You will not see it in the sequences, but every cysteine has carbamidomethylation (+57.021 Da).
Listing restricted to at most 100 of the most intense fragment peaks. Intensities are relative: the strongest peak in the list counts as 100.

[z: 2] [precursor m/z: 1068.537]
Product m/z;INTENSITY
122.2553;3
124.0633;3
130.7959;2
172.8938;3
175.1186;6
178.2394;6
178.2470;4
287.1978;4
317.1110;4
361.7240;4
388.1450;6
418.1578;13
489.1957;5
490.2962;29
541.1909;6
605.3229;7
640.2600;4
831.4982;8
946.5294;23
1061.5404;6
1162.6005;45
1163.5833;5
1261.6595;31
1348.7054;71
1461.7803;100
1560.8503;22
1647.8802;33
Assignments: y1 at 175.1186, y4 at 490.2962, y5 at 605.3229, y7 at 831.4982, y8 at 946.5294, y9 at 1061.5404, y10 at 1162.6005, y11 at 1261.6595, y12 at 1348.7054, y13 at 1461.7803, y14 at 1560.8503, y15 at 1647.8802, b4 at 418.1578, b5 at 489.1957, SND internal at 317.1110, SNDA internal at 388.1450
Top candidate: TSNDASVLSVTDDLIDTTIR
How sure: confident, 99%
Calculated monoisotopic mass: 2135.0594 Da | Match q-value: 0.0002 | Protein: LOW QUALITY PROTEIN: baculoviral IAP repeat-containing protein 6-like (LOC113492500, A0A7E5VBV7) | Taxon: Trichoplusia ni | Precursor neutral mass: 2135.059 Da | Stretches of unproven order: T1-D4, T17-I19

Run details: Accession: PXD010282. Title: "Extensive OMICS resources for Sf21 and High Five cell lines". The study's record names Spodoptera frugiperda and Trichoplusia ni. Sample conditions: strain: High Five; material: cells; extract: tryptic peptides, high pH reversed-phase prefractionated; method: MaxQuant Andromeda peak list, HCD FTMS. Digestion enzyme: trypsin. Peaks come from MaxQuant's processed lists, in which most multiply charged fragments are given as 1+.